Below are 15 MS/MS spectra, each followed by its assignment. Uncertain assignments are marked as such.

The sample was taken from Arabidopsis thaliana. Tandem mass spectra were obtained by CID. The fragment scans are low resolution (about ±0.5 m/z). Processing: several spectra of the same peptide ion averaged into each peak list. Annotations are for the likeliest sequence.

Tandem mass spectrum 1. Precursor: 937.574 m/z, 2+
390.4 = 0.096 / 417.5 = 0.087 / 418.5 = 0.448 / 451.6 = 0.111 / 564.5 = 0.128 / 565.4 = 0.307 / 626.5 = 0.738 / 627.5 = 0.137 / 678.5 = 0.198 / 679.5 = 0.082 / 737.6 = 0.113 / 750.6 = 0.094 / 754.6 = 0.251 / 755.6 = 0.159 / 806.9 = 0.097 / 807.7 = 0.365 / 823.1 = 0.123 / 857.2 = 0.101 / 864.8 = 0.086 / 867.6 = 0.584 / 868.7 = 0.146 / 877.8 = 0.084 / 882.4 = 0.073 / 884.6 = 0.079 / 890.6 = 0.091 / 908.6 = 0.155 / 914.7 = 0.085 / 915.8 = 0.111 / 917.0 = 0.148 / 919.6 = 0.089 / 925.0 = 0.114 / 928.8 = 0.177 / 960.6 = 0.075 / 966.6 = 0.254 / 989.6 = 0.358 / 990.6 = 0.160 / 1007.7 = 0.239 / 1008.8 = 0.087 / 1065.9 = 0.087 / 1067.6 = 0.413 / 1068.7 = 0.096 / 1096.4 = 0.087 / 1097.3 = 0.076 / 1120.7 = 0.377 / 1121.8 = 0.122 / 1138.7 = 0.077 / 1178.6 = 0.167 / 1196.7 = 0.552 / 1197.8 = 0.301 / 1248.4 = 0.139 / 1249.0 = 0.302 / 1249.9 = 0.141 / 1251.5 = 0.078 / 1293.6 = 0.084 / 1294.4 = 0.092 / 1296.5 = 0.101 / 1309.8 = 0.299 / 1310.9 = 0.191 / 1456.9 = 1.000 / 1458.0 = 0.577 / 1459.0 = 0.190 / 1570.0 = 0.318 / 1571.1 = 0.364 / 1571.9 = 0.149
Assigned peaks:
390.4  a1
418.5  b1
565.4  b2
626.5  y5
627.5  y5 13C
678.5  b3
679.5  b3 13C
737.6  y6-NH3
754.6  y6
755.6  y6 13C
807.7  b4
867.6  y7
868.7  y7 13C
890.6  b5-H2O
908.6  b5
928.8  prec-H2O 2+
966.6  y8
989.6  b6-H2O
990.6  b6-H2O 13C
1007.7  b6
1008.8  b6 13C
1067.6  y9
1068.7  y9 13C
1120.7  b7
1121.8  b7 13C
1196.7  y10
1197.8  y10 13C
1249.0  b8
1249.9  b8 13C
1309.8  y11
1310.9  y11 13C
1456.9  y12
1458.0  y12 13C
Peptide: (+304.21)-IFIETVLQPLIQR
Probability: 99%

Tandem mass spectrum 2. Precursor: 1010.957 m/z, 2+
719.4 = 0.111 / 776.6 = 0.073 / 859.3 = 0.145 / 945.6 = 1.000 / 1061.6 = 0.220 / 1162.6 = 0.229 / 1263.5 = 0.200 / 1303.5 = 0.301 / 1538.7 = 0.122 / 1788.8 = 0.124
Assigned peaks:
859.3  y7
1061.6  b9
1162.6  b10
1263.5  b11
1303.5  y12
1538.7  b13
1788.8  b15
Peptide: (+304.21)-GGADLGNGDTTC(+57.02)DSYTL
Probability: 90%

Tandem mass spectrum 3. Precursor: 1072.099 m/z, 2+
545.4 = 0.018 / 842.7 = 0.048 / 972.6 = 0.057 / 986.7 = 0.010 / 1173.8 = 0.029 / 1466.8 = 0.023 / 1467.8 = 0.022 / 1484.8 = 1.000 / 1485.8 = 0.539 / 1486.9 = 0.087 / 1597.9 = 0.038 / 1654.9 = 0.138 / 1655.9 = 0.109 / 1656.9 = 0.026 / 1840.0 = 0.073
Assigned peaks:
842.7  y8
986.7  b7
1466.8  y14-H2O
1484.8  y14
1485.8  y14 13C
1597.9  y15
1654.9  y16
1655.9  y16 13C
Peptide: (+304.21)-ALGIPETADEAEALGIIR
Probability: 90%

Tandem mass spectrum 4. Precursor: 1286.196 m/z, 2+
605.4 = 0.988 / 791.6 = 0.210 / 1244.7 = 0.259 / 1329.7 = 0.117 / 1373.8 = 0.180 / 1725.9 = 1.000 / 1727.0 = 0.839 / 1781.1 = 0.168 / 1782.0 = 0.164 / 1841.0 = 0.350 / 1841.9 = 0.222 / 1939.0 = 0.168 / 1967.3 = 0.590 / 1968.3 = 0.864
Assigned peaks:
605.4  y3 or a3
791.6  y4
1725.9  y13
1727.0  y13 13C
1781.1  b14
1782.0  b14 13C
1939.0  y15
Peptide: (+304.21)-QSLVNGGGIIETC(+57.02)FWPGK(+304.21)
Probability: 60%
Lower-ranked matches: other 40%

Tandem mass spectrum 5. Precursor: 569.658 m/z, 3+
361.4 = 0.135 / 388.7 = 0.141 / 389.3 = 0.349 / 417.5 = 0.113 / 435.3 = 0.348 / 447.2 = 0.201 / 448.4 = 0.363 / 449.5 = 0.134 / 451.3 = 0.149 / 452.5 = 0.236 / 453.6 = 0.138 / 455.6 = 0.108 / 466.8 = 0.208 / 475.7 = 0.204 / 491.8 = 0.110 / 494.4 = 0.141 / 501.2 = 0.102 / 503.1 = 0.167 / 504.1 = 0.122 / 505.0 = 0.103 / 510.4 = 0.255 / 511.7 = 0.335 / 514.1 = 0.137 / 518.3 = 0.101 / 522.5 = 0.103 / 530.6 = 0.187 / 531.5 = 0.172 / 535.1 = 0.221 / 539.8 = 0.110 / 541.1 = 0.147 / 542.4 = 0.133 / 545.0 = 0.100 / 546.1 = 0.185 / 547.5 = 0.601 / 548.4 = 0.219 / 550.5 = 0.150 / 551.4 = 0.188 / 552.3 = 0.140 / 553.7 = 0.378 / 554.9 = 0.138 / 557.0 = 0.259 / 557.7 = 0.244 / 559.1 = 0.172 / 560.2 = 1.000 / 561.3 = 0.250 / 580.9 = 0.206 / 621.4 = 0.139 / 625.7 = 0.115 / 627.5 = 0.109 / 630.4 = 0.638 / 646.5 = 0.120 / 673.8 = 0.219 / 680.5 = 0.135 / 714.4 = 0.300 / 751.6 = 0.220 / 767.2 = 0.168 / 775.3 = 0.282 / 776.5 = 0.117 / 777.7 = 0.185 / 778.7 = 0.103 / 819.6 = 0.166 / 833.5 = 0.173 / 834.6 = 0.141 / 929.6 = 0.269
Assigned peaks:
447.2  b2
448.4  y4
449.5  y4 13C
466.8  b7 2+
547.5  y5
548.4  y5 13C
560.2  b3
561.3  b3 13C
580.9  b9 2+
630.4  b10 2+
646.5  y6
673.8  b11 2+
775.3  y7
776.5  y7 13C
Peptide: (+304.21)-AAISN(+0.98)GIEVVSVSR
Probability: 99%

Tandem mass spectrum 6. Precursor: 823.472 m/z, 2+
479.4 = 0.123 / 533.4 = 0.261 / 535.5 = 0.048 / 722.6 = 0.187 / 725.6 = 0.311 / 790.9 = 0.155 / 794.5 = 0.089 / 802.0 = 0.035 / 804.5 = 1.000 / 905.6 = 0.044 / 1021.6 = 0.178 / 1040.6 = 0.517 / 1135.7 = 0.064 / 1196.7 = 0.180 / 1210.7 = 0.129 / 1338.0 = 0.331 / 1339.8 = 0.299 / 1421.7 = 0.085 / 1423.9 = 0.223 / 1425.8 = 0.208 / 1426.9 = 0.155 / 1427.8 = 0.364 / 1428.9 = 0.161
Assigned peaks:
479.4  b2
533.4  y2-NH3
722.6  y4
725.6  b4
1021.6  b7-H2O
Peptide: (+304.21)-SSFVQADGVK(+304.21)
Probability: 90%

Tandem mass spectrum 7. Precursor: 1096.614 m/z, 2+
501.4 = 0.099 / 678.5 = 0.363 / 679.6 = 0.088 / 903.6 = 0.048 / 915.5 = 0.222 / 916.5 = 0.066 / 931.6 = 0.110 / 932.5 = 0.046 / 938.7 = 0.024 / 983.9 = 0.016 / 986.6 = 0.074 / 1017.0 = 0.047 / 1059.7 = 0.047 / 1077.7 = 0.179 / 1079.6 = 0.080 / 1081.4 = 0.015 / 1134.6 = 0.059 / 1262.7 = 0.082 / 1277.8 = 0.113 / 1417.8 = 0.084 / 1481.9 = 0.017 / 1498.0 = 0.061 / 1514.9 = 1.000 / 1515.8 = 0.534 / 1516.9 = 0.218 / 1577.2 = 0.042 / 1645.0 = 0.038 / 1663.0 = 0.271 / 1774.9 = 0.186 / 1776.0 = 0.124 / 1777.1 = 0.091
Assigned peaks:
501.4  y4
678.5  b3
679.6  b3 13C
903.6  a6
915.5  y8
916.5  y8 13C
931.6  b6
932.5  b6 13C
986.6  y9
1059.7  b8
1277.8  b10
1417.8  y14
1498.0  y15-NH3
1514.9  y15
1515.8  y15 13C
1645.0  y16-NH3
1774.9  y17
1776.0  y17 13C
Peptide: (+304.21)-LIFPGVGAFAPAMDVLNR
Probability: 99%

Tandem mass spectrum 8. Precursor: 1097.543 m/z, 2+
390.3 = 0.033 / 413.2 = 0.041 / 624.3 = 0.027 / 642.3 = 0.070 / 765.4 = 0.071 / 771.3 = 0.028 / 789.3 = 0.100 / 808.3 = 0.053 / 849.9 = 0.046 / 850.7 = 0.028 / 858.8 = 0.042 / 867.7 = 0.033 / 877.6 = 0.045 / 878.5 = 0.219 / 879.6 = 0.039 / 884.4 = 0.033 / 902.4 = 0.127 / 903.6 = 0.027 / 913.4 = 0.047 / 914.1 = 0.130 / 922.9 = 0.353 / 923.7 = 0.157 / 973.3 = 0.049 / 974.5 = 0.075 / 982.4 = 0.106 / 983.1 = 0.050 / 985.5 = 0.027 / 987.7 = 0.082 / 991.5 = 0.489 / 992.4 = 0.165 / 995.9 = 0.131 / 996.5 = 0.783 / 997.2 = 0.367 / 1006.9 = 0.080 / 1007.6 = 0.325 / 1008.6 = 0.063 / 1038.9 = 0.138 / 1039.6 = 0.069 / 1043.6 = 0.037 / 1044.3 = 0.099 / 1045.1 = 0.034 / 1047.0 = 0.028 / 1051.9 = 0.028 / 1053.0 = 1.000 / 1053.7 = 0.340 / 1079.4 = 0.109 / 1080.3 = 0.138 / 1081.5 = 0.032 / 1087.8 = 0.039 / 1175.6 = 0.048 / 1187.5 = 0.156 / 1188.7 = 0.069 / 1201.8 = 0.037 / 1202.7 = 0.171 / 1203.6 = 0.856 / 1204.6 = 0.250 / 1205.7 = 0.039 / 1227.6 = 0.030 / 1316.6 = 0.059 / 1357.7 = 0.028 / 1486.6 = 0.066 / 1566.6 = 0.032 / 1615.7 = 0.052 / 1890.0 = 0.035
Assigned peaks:
765.4  b3
878.5  b4
879.6  b4 13C
914.1  b13-H2O 2+
922.9  b13 2+
974.5  y9-NH3
987.7  b14-H2O 2+
991.5  y9
992.4  y9 13C
996.5  b14 2+
1007.6  b5
1008.6  b5 13C
1044.3  b15-H2O 2+
1053.0  b15 2+
1175.6  a7
1187.5  y11
1188.7  y11 13C
1203.6  b7
1204.6  b7 13C
1316.6  y12
1357.7  b9
1615.7  b11
Peptide: (+304.21)-C(+57.02)YHIEPVPGEETQFIA
Probability: 99%

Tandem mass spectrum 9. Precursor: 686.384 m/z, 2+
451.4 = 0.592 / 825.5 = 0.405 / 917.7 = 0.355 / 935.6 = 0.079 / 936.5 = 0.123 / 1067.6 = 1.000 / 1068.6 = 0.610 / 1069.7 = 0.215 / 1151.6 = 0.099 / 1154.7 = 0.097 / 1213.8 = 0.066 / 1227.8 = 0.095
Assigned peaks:
825.5  y7
935.6  b6
936.5  y8-H2O
Peptide: (+304.21)-LETMVGVYR
Probability: 90%

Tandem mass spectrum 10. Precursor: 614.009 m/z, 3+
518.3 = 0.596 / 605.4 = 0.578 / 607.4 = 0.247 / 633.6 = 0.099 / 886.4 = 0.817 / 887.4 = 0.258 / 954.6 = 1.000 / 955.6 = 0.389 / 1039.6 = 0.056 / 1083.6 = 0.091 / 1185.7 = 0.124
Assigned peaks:
518.3  y4
605.4  b8 2+
633.6  y11-H2O 2+
886.4  b5
887.4  b5 13C
954.6  y8
955.6  y8 13C
1083.6  y9
Peptide: (+304.21)-HDVTEPLLIEVDR
Probability: 90%

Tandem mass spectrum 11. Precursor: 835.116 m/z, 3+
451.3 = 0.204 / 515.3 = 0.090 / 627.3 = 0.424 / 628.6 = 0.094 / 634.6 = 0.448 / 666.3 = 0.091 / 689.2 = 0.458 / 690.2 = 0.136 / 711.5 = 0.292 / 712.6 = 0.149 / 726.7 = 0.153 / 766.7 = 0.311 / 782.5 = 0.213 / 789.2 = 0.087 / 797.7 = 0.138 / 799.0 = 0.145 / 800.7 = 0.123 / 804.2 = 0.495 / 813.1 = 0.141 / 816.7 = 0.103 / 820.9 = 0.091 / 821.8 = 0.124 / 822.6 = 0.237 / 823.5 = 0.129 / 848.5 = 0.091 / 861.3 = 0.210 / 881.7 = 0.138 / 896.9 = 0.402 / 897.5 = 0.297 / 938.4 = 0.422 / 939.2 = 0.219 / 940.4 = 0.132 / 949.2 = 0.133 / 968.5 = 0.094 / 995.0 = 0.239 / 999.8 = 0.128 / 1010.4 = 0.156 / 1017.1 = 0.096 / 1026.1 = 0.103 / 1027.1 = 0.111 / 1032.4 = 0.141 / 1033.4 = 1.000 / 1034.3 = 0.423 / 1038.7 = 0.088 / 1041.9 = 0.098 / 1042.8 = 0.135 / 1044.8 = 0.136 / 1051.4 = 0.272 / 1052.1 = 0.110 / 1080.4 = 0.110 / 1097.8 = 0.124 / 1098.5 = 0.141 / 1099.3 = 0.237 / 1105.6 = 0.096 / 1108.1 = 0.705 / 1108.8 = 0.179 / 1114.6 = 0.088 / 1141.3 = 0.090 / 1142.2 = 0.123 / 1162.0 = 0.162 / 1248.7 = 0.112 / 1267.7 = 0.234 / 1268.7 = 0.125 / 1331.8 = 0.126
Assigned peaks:
515.3  y4
634.6  y11-H2O 2+
711.5  y6
712.6  y6 13C
782.5  y7
804.2  b12 2+
896.9  b14 2+
897.5  y8
995.0  b16 2+
1099.3  b18-H2O 2+
1105.6  b8
1108.1  b18 2+
1331.8  b10
Peptide: (+304.21)-ALGEAQ(+0.98)DDILQFDAPVLINR
Probability: 90%

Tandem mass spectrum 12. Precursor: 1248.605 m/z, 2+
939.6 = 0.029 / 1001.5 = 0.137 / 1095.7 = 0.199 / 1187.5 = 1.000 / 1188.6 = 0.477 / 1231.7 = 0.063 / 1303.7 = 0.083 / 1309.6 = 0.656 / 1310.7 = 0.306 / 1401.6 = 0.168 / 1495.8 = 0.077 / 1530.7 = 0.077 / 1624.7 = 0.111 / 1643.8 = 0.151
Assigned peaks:
939.6  a5
1001.5  y8
1095.7  b6
1187.5  y10
1188.6  y10 13C
1309.6  b8
1310.7  b8 13C
1401.6  y12
1495.8  b10
1624.7  b11
Peptide: (+304.21)-C(+57.02)FLELQVDGEEAYQTFSR
Probability: 60%
Lower-ranked matches: other 40%

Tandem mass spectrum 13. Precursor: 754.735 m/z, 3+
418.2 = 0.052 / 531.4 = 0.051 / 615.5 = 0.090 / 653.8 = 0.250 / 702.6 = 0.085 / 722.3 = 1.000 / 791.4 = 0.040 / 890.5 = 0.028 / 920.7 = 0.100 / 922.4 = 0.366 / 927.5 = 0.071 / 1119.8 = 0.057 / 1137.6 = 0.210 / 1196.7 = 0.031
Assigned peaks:
653.8  y12 2+
722.3  y6
791.4  y7-H2O
922.4  y8
Peptide: (+304.21)-VPLPSSAPASELSPEAYSR
Probability: 60%
Lower-ranked matches: other 40%

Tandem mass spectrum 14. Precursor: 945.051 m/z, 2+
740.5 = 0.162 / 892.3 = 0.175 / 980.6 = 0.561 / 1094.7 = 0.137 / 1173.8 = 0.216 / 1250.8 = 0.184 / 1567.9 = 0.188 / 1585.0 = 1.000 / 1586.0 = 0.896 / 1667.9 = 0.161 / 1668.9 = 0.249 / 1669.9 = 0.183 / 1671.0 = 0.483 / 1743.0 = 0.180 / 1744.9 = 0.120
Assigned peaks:
740.5  y4
1250.8  b9
Peptide: (+304.21)-VNQAYVIGTSTK(+304.21)
Probability: 60%
Lower-ranked matches: other 40%

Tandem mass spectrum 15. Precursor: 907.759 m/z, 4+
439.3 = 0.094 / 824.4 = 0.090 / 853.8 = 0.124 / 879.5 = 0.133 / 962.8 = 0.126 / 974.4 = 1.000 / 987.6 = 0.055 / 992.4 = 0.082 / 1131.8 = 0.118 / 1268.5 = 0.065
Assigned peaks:
824.4  y13 2+
962.8  b15 2+
974.4  y16 2+
Peptide: (+304.21)-QSAVIPLLDLAQQQNGGWLPVSAMNAVAK(+304.21)
Probability: 60%
Lower-ranked matches: other 40%